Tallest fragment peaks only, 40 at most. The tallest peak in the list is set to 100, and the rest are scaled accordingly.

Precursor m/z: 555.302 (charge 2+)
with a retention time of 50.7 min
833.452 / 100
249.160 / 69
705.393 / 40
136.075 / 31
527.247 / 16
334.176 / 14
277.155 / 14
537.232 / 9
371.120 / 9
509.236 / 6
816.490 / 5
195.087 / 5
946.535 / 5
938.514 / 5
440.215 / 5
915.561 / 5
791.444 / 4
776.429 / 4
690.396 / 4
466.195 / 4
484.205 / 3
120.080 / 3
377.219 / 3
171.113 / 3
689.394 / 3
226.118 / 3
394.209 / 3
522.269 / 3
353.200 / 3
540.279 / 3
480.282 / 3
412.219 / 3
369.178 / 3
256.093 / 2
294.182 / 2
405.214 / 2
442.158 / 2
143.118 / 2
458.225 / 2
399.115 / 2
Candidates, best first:
1. YIGAPQSVFK (0.99)
Molecular formula: C53H80N12O14
Monoisotopic mass: 1108.5917 Da
Matched intensity: 75%
Cleavages seen: 6 of 9
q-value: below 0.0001
Marked peaks: {"120.080": "imm. F", "136.075": "imm. Y", "143.118": "internal IG-CO", "171.113": "internal IG", "226.118": "internal PQ", "249.160": "a2", "277.155": "b2", "294.182": "y2", "334.176": "b3", "353.200": "y6 2+", "377.219": "a4", "405.214": "b4", "412.219": "internal PQSV", "480.282": "y4", "705.393": "y6", "776.429": "y7", "833.452": "y8", "946.535": "y9"}

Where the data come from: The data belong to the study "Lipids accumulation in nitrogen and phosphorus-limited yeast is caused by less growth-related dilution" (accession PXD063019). Species in the dataset: Yarrowia lipolytica and Rhodotorula toruloides. Digestion of the proteins employed trypsin. Precursors were fragmented using HCD.